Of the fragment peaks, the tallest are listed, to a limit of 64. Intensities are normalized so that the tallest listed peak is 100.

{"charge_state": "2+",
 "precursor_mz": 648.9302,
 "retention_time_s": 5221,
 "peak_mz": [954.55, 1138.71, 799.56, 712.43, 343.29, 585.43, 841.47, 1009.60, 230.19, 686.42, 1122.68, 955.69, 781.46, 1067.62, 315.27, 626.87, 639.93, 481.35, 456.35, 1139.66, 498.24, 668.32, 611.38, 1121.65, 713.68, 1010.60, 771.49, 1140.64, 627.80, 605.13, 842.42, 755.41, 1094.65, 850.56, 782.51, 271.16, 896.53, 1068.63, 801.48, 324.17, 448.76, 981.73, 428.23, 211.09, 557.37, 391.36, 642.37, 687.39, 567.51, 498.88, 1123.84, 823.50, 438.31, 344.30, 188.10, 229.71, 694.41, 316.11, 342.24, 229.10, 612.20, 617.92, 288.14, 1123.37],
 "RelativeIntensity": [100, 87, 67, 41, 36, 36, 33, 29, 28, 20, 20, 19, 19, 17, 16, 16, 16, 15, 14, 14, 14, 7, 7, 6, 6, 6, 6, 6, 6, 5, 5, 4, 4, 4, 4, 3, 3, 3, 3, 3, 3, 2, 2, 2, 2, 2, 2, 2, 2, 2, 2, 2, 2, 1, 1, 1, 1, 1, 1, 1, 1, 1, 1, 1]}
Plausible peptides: {"[TMT6plex]-IIETLPLLR": 0.99}
Monoisotopic mass: 1295.8380 Da | Explained intensity: 70% | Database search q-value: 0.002 | Protein's organism: Escherichia coli | Neutral mass: 1295.846 Da | Specificity: one end was not made by the enzyme
Explained peaks:
y2-17	271.16
y2	288.14
a1	315.27
b1	343.29
a2	428.23
b2-18	438.31
b2	456.35
y4-17	481.35
y4	498.24
a3	557.37
b3	585.43
y5	611.38
y5 isotope	612.20
prec-18^2	639.93
b4-18	668.32
b4	686.42
b4 isotope	687.39
y6-18	694.41
y6	712.43
a5	771.49
b5-18	781.46
b5-18 isotope	782.51
b5	799.56
y7-18	823.50
y7	841.47
y7 isotope	842.42
b6	896.53
y8	954.55
y8 isotope	955.69
b7	1009.60
b7 isotope	1010.60
a8	1094.65
b8	1122.68

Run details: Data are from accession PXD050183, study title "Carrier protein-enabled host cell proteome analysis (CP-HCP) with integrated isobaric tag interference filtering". Species: Escherichia coli. Sample details: strain: DH5-alpha; material: cell lysate digest; medium: LB broth. Digestion was done with trypsin. Fragmentation was carried out by CID, with Orbitrap Fusion as the instrument. Fragments were measured at unit resolution, so match them within 0.5 m/z.